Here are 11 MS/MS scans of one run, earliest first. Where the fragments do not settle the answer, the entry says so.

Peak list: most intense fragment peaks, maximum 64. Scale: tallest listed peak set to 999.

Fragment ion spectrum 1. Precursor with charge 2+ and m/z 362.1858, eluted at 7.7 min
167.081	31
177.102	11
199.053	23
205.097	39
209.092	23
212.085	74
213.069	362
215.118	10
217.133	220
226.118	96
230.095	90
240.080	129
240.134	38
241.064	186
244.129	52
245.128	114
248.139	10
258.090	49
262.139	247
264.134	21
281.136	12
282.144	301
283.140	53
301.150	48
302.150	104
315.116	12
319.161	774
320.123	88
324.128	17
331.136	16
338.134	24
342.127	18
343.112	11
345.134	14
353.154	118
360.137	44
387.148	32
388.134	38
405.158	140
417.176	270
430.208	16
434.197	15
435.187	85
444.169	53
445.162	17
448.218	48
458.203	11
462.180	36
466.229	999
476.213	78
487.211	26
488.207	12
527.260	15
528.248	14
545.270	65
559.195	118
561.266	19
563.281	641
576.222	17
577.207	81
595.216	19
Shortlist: {"VTDFGGK": "possible"}
Peak identities: 244.129 [y3-NH3]

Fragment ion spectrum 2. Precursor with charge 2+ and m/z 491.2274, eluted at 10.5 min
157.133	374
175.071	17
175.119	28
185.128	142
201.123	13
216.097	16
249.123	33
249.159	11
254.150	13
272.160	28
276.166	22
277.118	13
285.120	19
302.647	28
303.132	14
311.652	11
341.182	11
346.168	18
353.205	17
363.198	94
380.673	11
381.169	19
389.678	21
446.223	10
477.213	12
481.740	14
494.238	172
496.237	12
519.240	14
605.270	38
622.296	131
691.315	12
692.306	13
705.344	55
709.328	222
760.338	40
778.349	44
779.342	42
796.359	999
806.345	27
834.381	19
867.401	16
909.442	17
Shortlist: {"FESVENEK": "probable"}
Peak identities: 249.123 [a2] | 277.118 [b2] | 519.240 [y4] | 705.344 [y6] | 834.381 [y7]

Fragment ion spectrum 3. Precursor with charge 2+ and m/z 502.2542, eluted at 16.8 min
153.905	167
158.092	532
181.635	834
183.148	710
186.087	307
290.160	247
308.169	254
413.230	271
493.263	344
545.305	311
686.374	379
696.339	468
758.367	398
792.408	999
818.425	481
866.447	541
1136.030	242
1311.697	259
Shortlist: {"HGLPTYGMK": "probable"}
Peak identities: 290.160 [b3-H2O] | 308.169 [b3] | 696.339 [y6] | 792.408 [y7-NH3] | 866.447 [y8]

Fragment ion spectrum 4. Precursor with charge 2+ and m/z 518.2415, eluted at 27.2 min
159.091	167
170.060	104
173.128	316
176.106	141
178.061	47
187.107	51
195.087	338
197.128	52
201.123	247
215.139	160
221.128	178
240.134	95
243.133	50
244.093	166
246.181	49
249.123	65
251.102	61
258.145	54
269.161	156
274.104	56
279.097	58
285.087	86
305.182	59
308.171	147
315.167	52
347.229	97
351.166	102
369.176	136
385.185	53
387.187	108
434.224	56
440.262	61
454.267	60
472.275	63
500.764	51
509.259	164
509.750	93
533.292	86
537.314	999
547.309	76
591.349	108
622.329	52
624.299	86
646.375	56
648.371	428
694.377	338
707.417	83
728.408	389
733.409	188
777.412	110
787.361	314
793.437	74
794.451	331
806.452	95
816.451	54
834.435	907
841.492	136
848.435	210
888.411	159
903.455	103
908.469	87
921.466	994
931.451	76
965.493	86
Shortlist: {"FTYDSFQK": "probable"}
Peak identities: 221.128 [a2] | 249.123 [b2] | 258.145 [y2-NH3] | 385.185 [y6-H2O++] | 624.299 [y5] | 787.361 [y6] | 888.411 [y7]
Another precursor seems to contribute: LSGEGPFTVK (2+, m/z 517.78): 201.123 [b2] | 246.181 [y2] | 347.229 [y3] | 387.187 [b4] | 591.349 [y5] | 648.371 [y6] | 777.412 [y7] | 834.435 [y8] | 921.466 [y9]

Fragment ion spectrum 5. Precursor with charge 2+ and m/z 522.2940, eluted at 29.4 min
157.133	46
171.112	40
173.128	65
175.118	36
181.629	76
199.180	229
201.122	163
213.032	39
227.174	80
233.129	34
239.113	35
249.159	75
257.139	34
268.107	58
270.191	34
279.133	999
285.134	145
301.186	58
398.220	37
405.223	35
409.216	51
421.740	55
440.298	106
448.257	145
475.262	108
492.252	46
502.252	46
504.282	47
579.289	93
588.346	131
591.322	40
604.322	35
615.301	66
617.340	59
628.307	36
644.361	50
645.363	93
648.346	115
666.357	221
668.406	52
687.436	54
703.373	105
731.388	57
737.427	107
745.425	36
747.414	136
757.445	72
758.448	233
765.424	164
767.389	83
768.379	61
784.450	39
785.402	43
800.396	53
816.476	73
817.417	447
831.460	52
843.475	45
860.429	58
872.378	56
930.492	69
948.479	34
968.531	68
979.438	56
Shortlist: {"LLNDLSNVR": "confident"}
Peak identities: 175.118 [y1] | 199.180 [a2] | 227.174 [b2] | 409.216 [y7++] | 475.262 [y4] | 588.346 [y5] | 703.373 [y6] | 800.396 [y7-NH3] | 817.417 [y7] | 930.492 [y8]
Another precursor seems to contribute: FHLTIEGPK (2+, m/z 521.29): 285.134 [b2] | 301.186 [y3] | 398.220 [b3] | 644.361 [y6] | 757.445 [y7]

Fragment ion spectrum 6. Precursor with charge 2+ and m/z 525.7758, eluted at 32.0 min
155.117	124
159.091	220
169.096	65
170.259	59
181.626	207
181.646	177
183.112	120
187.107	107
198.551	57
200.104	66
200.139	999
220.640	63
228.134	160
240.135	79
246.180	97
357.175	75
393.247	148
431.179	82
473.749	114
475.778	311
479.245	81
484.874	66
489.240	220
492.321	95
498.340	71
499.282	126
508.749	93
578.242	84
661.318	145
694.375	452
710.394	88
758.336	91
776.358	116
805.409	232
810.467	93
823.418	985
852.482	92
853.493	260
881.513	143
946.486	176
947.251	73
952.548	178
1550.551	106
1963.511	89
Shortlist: {"NIESDVFVK": "confident"}
Peak identities: 200.139 [a2] | 228.134 [b2] | 246.180 [y2] | 357.175 [b3] | 393.247 [y3] | 431.179 [int ESDV] | 492.321 [y4] | 694.375 [y6] | 805.409 [y7-H2O] | 823.418 [y7]

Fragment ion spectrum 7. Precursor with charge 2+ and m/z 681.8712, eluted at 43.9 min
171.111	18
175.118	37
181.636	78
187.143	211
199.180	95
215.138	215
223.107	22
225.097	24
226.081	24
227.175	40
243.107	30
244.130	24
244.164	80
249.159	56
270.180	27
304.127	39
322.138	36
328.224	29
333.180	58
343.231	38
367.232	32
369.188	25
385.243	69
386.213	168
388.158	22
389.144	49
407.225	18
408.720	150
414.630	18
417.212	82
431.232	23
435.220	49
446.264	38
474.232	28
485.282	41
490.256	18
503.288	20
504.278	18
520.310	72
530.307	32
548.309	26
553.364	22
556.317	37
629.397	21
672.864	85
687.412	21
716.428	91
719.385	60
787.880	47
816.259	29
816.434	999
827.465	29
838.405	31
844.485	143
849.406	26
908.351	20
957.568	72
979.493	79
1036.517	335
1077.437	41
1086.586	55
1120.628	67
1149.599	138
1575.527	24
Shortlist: {"QNYIQSVELIR": "probable"}
Peak identities: 175.118 [y1] | 225.097 [b2-H2O] | 226.081 [b2-NH3] | 243.107 [b2] | 388.158 [b3-H2O] | 389.144 [b3-NH3] | 629.397 [y5] | 672.864 [p-H2O++] | 716.428 [y6] | 827.465 [y7-NH3] | 844.485 [y7] | 957.568 [y8] | 1120.628 [y9]

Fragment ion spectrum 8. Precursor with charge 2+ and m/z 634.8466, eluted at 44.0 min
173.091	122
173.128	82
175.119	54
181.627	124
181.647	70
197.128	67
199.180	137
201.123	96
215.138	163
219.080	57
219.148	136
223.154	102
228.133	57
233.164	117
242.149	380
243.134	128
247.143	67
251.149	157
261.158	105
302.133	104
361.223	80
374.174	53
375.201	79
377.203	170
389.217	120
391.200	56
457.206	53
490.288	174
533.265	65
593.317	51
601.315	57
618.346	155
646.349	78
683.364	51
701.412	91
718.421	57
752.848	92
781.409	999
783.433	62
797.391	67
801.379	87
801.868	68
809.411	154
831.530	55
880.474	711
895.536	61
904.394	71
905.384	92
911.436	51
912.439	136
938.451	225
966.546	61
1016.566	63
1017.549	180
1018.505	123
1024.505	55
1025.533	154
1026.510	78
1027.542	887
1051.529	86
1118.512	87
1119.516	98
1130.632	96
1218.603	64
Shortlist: {"GAIFVYQITEK": "confident"}
Peak identities: 197.128 [int IT-H2O] | 215.138 [int IT] | 219.148 [int FV-CO] | 233.164 [int IF-CO] | 242.149 [b3] | 247.143 [int FV] | 261.158 [int IF] | 361.223 [a4] | 377.203 [y3] | 389.217 [b4] | 490.288 [y4] | 601.315 [y5-NH3] | 618.346 [y5] | 781.409 [y6] | 880.474 [y7] | 1027.542 [y8]

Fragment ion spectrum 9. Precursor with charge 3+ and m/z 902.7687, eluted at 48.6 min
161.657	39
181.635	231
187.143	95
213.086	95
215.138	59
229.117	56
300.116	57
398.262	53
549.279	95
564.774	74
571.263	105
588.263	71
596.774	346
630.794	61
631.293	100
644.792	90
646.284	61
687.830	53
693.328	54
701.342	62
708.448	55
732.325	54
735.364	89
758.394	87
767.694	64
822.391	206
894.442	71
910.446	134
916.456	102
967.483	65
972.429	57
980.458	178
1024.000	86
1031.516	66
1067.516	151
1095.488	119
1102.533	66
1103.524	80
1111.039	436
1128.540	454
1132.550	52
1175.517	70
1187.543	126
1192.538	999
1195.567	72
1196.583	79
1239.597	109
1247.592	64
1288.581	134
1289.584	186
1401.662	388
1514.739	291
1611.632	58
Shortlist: {"ITSQASSAEHEFLIPDSASWQM(+15.99)VR": "probable"}
Peak identities: 187.143 [a2] | 213.086 [int PD] | 215.138 [b2] | 300.116 [int PDS] | 549.279 [y4] | 564.774 [y10-CH4SO++] | 571.263 [b11++] | 588.263 [y10-NH3++] | 596.774 [y10++] | 644.792 [b12++] | 701.342 [b13++] | 735.364 [y5] | 758.394 [y6-CH4SO] | 822.391 [y6] | 916.456 [y15++] | 980.458 [y8] | 1095.488 [y9] | 1103.524 [y19++] | 1128.540 [y10-CH4SO] | 1175.517 [y10-NH3] | 1192.538 [y10] | 1288.581 [b12] | 1289.584 [b12 13C] | 1401.662 [b13] | 1514.739 [b14]

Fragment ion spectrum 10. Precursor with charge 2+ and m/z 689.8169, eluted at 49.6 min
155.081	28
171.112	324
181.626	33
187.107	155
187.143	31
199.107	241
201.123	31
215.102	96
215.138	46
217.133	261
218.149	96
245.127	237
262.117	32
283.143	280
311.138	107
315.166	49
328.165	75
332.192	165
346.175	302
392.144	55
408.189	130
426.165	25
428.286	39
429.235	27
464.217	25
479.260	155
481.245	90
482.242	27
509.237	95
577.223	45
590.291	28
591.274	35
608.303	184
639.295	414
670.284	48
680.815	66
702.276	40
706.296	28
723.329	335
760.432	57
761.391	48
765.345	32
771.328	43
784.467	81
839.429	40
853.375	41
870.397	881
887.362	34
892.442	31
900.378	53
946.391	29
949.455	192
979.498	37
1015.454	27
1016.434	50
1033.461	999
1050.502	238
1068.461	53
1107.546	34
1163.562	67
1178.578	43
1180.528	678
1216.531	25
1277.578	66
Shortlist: {"TPFYFDEFNAK": "confident"}
Peak identities: 171.112 [a2] | 199.107 [b2] | 201.123 [y2-NH3] | 217.133 [int PF-CO] | 218.149 [y2] | 245.127 [int PF] | 262.117 [int FN] | 283.143 [int FY-CO] | 311.138 [int FY] | 315.166 [y3-NH3] | 328.165 [b3-H2O] | 332.192 [y3] | 346.175 [b3] | 392.144 [int FDE] | 408.189 [int PFY] | 426.165 [int YFD] | 479.260 [y4] | 481.245 [a4] | 509.237 [b4] | 590.291 [y5-H2O] | 591.274 [y5-NH3] | 608.303 [y5] | 639.295 [y10++] | 670.284 [int PFYFD] | 680.815 [p-H2O++] | 706.296 [y6-NH3] | 723.329 [y6] | 771.328 [b6] | 853.375 [y7-NH3] | 870.397 [y7] | 900.378 [b7] | 1015.454 [y8-H2O] | 1016.434 [y8-NH3] | 1033.461 [y8] | 1180.528 [y9] | 1277.578 [y10]
Another precursor seems to contribute: DVITGMNNWSIK (2+, m/z 689.34): 215.102 [b2] | 429.235 [b4] | 761.391 [y6] | 949.455 [y8] | 1050.502 [y9]

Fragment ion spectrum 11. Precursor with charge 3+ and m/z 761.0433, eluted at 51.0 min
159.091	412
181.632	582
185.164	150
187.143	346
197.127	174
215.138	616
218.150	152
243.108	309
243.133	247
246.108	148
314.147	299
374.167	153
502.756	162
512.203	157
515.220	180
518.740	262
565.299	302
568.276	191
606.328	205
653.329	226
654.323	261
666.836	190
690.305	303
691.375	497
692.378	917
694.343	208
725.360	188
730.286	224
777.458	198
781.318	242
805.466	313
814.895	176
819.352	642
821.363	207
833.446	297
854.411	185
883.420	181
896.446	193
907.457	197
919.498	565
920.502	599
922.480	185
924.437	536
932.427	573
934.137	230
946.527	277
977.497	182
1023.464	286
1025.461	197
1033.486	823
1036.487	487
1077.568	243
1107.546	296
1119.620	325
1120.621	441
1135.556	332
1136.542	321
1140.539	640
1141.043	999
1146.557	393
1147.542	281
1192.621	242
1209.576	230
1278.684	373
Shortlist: {"MPHTLNLDNVLTLENNEADK": "probable"}
Peak identities: 518.740 [b9++] | 568.276 [b10++] | 666.836 [b12-NH3++] | 690.305 [y6] | 694.343 [b6] | 819.352 [y7] | 932.427 [y8] | 1033.486 [y9] | 1036.487 [b9] | 1135.556 [b10] | 1146.557 [y10]

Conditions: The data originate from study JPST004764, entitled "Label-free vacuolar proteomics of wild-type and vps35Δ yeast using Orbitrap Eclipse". This one is from Saccharomyces cerevisiae. Vacuole isolation from stationary-phase cells; digestion with the Preomics iST kit; label-free DDA on an Orbitrap Eclipse with FAIMS (-45/-65 V); Proteome Discoverer search against UniProt yeast, 1% FDR. Sample details: strain: BY4741; material: isolated vacuoles; genotype: vps35 deletion; time: stationary phase. Proteins were cut into peptides with trypsin. Spectra from Orbitrap Eclipse, fragmentation method HCD.